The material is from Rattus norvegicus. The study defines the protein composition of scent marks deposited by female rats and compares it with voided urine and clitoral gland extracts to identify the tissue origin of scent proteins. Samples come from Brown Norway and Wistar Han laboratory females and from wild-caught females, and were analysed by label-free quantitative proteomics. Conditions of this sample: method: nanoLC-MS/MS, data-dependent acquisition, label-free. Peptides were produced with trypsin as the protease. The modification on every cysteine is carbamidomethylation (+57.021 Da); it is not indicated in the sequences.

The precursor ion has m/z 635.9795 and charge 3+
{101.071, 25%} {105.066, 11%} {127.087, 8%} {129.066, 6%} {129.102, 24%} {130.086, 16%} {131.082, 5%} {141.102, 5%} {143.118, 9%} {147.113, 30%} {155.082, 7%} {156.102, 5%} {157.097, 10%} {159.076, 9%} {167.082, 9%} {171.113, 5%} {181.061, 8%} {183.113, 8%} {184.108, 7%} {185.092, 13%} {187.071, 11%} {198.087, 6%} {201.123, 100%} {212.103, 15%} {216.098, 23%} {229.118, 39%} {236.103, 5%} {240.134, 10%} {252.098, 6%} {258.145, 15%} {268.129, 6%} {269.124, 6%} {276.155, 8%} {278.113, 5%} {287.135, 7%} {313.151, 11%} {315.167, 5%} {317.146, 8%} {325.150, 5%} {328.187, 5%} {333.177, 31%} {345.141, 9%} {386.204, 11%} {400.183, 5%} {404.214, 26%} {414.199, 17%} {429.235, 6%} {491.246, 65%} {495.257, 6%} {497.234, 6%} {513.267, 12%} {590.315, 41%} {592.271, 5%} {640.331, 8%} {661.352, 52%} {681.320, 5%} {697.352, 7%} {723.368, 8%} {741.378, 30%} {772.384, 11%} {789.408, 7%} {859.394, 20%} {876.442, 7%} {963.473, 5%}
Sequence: GDIVMTQTPSSQAVSAGEK
Confidence: 99%
Modifications: none; Monoisotopic mass: 1904.9150 Da; Mass error: +0.9 ppm; Matched intensity: 50%; Bond coverage: 10 of 18; Specificity: one end was not made by the enzyme; Residues the ladder does not order: G1-P9
Peak identities:
{101.071, 25%}(imm Q) {105.066, 11%}(none) {127.087, 8%}(none) {129.066, 6%}(none) {129.102, 24%}(y_1-H2O) {130.086, 16%}(y_1-NH3) {131.082, 5%}(none) {141.102, 5%}(none) {143.118, 9%}(none) {147.113, 30%}(y_1) {155.082, 7%}(none) {156.102, 5%}(none) {157.097, 10%}(none) {159.076, 9%}(none) {167.082, 9%}(none) {171.113, 5%}(none) {181.061, 8%}(none) {183.113, 8%}(none) {184.108, 7%}(none) {185.092, 13%}(none) {187.071, 11%}(none) {198.087, 6%}(int(SAG-H2O)) {201.123, 100%}(none) {212.103, 15%}(none) {216.098, 23%}(int(SAG)) {229.118, 39%}(none) {236.103, 5%}(none) {240.134, 10%}(none) {252.098, 6%}(none) {258.145, 15%}(a_3) {268.129, 6%}(b_3-H2O) {269.124, 6%}(int(SQA-H2O)) {276.155, 8%}(y_2) {278.113, 5%}(none) {287.135, 7%}(int(SQA)) {313.151, 11%}(none) {315.167, 5%}(y_3-H2O) {317.146, 8%}(none) {325.150, 5%}(none) {328.187, 5%}(int(DIV)) {333.177, 31%}(y_3) {345.141, 9%}(int(SAGE)) {386.204, 11%}(y_4-H2O) {400.183, 5%}(int(PSSQ)) {404.214, 26%}(y_4) {414.199, 17%}(int(QTPS)) {429.235, 6%}(none) {491.246, 65%}(y_5) {495.257, 6%}(none) {497.234, 6%}(none) {513.267, 12%}(none) {590.315, 41%}(y_6) {592.271, 5%}(none) {640.331, 8%}(none) {661.352, 52%}(y_7) {681.320, 5%}(none) {697.352, 7%}(none) {723.368, 8%}(none) {741.378, 30%}(none) {772.384, 11%}(y_8-NH3) {789.408, 7%}(y_8) {859.394, 20%}(none) {876.442, 7%}(y_9) {963.473, 5%}(y_10)